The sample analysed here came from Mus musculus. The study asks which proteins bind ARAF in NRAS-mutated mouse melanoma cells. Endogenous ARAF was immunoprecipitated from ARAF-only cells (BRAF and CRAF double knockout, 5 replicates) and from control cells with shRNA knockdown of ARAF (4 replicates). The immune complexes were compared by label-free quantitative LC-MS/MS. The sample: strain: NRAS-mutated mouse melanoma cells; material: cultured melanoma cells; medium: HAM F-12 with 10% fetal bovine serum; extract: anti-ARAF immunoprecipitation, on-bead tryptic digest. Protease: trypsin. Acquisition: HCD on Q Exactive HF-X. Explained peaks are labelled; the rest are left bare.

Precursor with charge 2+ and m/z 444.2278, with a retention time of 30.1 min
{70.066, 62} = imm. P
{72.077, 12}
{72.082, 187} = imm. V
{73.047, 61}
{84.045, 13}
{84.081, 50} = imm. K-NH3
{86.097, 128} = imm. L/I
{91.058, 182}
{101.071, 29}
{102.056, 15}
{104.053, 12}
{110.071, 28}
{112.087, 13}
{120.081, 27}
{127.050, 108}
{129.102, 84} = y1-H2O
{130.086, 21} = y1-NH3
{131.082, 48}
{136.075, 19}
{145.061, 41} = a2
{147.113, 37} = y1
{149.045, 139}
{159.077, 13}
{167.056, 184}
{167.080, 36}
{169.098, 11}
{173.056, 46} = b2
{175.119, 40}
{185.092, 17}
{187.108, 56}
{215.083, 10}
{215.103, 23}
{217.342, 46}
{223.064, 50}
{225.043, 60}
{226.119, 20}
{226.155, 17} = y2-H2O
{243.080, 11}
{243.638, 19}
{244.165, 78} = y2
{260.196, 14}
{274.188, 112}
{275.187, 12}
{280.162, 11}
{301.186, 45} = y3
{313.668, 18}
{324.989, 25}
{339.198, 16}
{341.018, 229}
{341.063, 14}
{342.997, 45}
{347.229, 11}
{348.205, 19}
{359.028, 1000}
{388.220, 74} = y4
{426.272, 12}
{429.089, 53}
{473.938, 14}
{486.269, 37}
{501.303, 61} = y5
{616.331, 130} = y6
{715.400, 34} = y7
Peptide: GDVDISGPK [near certain, 99%]
Mods: none | Mass error: +1.6 ppm | From protein: AHNAK nucleoprotein (Ahnak, E9Q616) | Protein positions: 3037-3045 | Protein's organism: Mus musculus | Measured neutral mass: 886.441 Da | Stretches of unproven order: G1-D2